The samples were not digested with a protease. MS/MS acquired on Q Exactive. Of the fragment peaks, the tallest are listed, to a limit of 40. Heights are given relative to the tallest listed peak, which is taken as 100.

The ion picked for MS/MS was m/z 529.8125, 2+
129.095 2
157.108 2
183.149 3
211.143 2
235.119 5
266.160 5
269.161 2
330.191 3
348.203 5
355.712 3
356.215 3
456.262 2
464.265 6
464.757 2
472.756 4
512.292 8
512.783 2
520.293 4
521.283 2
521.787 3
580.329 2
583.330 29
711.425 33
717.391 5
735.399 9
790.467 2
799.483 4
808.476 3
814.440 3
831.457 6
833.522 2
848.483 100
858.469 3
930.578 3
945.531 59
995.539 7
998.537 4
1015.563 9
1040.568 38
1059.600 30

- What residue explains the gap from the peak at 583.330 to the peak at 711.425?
  The step is 128.095; lysine (K) has residue mass 128.095 and matches it.

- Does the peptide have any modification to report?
  Nope.

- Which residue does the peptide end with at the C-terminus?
  Leucine or isoleucine, written L/I.

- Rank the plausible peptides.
  LPHKASRHL, probability 99%

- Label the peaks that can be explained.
  183.149 (a2), 211.143 (b2), 235.119 (PH internal), 266.160 (HK internal), 269.161 (y2), 330.191 (b3-18), 348.203 (b3), 356.215 (y6^2), 464.265 (b8^2), 464.757 (y8-17^2), 512.292 (y4), 521.283 (PHKAS internal), 583.330 (y5), 711.425 (y6), 790.467 (b7), 831.457 (y7-17), 848.483 (y7), 945.531 (y8)

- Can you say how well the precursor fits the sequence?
  Using the theoretical m/z of 529.8145, one obtains an error of -3.8 ppm.

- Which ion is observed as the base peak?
  Assignment for m/z 848.483: y7, i.e. the last 7 residues (HKASRHL), charge 1+.

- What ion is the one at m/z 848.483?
  The ion y7 gives the peak at m/z 848.483; it corresponds to the last 7 residues (HKASRHL), charge 1+.

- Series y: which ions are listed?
  y2, y4, y5, y6, y7 and y8.